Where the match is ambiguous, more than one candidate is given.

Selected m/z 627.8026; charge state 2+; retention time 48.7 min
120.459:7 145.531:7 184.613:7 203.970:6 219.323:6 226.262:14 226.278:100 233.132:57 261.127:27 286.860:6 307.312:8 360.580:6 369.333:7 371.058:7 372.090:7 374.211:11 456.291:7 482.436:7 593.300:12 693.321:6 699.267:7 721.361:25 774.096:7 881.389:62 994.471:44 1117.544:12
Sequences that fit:
  M(+15.99)IIC(+57.02)GASAYPR	0.90
Modified residues: oxidation on M1 and carbamidomethylation on C4
Elemental formula: C53H87N15O16S2
Precursor mass error: +0.8 ppm
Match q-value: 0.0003
Neutral mass: 1253.591 Da
Peaks accounted for: 233.132 [a2], 261.127 [b2], 374.211 [b3], 593.300 [y5], 721.361 [y7], 881.389 [y8], 994.471 [y9]

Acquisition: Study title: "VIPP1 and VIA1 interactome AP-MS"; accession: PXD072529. The study's record names Synechocystis sp. PCC 6803 and Chlamydomonas reinhardtii. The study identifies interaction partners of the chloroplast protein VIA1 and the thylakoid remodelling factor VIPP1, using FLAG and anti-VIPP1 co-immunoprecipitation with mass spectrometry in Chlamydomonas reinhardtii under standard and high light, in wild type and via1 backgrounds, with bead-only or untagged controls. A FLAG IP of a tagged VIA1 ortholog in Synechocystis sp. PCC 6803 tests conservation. Cleaved with trypsin. Acquired with HCD fragmentation.